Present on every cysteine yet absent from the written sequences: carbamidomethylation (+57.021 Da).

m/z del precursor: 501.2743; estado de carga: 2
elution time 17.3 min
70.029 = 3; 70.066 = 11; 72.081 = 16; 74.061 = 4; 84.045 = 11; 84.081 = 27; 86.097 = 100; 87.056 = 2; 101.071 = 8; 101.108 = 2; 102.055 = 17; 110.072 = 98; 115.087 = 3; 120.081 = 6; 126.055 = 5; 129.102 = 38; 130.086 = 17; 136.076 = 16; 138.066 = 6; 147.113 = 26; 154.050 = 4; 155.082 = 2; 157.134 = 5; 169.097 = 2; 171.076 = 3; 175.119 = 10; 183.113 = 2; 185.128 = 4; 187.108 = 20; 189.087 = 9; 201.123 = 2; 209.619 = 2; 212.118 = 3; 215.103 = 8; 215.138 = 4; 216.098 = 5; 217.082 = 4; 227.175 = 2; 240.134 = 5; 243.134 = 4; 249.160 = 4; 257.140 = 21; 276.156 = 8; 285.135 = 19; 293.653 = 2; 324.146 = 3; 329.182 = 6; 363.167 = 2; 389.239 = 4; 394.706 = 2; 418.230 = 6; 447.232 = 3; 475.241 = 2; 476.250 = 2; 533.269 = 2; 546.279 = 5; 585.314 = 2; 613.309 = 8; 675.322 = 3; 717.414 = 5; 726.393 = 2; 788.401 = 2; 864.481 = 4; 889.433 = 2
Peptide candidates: {"HFSQLLEK": "almost certain"}
PTMs: none | Elemental formula: C46H72N12O13 | Error: -0.1 ppm | Bond coverage: 5 of 7 | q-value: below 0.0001 | Precursor neutral mass: 1000.534 Da | Residues the ladder does not order: S3-L5
Interpreted peaks:
86.097	imm(L/I)
110.072	imm(H)
129.102	y1-H2O
84.081	imm(K-NH3)
147.113	y1
257.140	a2
285.135	b2
102.055	imm(E)
130.086	y1-NH3
84.045	imm(E-H2O)
101.071	imm(Q)
613.309	b5
276.156	y2
329.182	SQL internal
120.081	imm(F)
717.414	y6
216.098	SQ internal
864.481	y7
389.239	y3
243.134	LE internal
215.138	LE-CO internal
726.393	b6
227.175	LL internal
363.167	FSQ internal
585.314	a5
476.250	FSQL internal
101.108	imm(K)
Likely interfering peptide: DVLEAYHR/2 at m/z 501.75, with y1 175.119, b2 215.103, y3 475.241, y4 546.279, y5 675.322, y6 788.401

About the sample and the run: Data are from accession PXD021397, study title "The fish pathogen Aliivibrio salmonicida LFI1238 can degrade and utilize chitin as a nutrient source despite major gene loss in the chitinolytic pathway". The sample was taken from Aliivibrio salmonicida LFI1238. Recorded for this sample: strain: LFI1238; medium: minimal medium with 1% beta-chitin as sole carbon source; time: mid-exponential phase. Protease for the digest: trypsin. Spectra were recorded on Q Exactive using HCD fragmentation.